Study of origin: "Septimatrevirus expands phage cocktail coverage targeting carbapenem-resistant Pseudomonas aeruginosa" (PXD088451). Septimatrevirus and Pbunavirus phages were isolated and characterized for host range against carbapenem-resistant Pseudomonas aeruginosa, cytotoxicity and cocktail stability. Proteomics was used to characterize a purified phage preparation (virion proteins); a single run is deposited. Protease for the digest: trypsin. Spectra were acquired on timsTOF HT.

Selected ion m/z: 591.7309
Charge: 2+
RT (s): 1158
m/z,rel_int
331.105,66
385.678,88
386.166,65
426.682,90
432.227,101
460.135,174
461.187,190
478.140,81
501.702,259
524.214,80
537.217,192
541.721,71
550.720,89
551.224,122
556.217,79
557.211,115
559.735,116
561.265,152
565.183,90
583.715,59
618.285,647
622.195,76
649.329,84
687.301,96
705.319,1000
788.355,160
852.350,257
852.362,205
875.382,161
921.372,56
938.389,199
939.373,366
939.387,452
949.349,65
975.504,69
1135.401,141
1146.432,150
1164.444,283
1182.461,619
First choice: (fo)-AC(cam)SMSGEDAAR
Conf.: very weak
Observed mass: 1181.447 Da
Assignments: y4 432.227, b4-H2O 460.135, b4 478.140, y5 561.265, b5 565.183, y6 618.285, b6 622.195, y7-H2O 687.301, y7 705.319, precursor 1182.461